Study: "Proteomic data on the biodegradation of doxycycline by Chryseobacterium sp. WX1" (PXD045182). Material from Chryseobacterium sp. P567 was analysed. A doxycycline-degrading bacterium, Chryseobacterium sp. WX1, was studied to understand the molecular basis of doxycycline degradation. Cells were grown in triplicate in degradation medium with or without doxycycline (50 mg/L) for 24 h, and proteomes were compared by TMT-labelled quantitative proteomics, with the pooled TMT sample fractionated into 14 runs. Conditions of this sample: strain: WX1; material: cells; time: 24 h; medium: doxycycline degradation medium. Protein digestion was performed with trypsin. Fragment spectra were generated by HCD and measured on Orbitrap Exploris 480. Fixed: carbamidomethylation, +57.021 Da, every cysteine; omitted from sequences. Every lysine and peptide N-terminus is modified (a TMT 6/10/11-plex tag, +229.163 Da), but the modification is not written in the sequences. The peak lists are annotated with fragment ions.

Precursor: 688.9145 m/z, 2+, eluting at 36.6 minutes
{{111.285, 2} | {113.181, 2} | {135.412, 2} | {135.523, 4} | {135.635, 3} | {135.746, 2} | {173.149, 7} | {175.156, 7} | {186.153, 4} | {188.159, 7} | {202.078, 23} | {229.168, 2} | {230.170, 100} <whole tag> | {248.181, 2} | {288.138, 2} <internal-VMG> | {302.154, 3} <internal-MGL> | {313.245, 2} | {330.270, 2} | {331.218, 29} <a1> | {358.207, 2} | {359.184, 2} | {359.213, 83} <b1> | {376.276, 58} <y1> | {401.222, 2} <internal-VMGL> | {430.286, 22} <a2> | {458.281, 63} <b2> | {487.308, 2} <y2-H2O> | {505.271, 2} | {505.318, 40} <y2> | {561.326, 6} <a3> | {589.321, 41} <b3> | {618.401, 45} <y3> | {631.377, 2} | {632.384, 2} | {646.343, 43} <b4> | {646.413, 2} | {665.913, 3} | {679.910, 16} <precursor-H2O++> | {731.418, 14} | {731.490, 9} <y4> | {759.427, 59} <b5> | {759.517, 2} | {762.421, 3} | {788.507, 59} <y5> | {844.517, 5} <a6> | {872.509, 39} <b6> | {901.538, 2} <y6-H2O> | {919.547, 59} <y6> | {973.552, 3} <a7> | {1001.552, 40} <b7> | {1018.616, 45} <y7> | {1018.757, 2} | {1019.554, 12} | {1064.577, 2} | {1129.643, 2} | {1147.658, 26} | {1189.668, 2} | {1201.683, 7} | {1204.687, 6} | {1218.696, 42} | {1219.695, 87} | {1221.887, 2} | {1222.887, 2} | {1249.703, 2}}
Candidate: EVMGLLEK - 60% / EVMGILEK - 40%
The sequence fits with Ile and with Leu.
Observed mass: 1375.814 Da